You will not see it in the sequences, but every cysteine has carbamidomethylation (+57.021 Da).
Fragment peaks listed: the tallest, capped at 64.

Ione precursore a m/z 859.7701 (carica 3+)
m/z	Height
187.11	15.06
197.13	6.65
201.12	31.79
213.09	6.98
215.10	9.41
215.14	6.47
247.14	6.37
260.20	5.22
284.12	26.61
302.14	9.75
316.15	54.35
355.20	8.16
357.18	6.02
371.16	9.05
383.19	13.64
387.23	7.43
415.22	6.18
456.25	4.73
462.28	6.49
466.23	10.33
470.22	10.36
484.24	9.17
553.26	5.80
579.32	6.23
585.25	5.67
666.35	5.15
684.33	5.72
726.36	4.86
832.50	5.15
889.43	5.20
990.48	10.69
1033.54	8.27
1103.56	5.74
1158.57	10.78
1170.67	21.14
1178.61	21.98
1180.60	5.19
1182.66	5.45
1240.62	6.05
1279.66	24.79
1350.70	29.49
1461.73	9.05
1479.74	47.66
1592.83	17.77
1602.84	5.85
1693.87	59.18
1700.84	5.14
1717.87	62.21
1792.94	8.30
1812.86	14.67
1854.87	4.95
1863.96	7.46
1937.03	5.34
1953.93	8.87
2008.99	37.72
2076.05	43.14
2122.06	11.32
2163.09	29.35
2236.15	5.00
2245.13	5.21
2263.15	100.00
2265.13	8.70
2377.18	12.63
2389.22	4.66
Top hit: TVDVSPDAVTIEATGSSDKLEAMLK (99%)
Calculated mass: 2576.2891 Da; Explained intensity: 56%; Bonds covered: 15 of 24; Taxon: Streptomyces rimosus; Order not shown by the fragments: T1-V2, P6-D7, G15-D18, K19-E21, A22-M23, L24-K25
Fragment matches: y16 at 1693.87, b3 at 316.15, y14 at 1479.74, y20 at 2076.05, b2 at 201.12, y13 at 1350.70, y21 at 2163.09, int PDA at 284.12, y12 at 1279.66, y11 at 1178.61, y15 at 1592.83, int VS at 187.11, int PDAV at 383.19, y23 at 2377.18, int DVS at 302.14, int VD at 215.10, b5-H2O at 484.24, int SPDA at 371.16, y14-H2O at 1461.73, y17 at 1792.94, y18 at 1863.96, a4 at 387.23, int PD at 213.09, int TI-H2O at 197.13, y4 at 462.28, int TI at 215.14, b4 at 415.22, y2 at 260.20, y22-NH3 at 2245.13, y7 at 832.50

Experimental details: Sample origin: Streptomyces rimosus subsp. rimosus. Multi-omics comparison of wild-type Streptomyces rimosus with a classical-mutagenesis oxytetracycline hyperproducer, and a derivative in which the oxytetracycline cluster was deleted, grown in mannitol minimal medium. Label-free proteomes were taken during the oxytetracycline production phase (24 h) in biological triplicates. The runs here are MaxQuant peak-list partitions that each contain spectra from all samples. Experimental condition: material: cells. The enzyme used for digestion was trypsin. MS used: Q Exactive HF. The peak lists were processed by MaxQuant, which moves fragments of known charge to their 1+ m/z.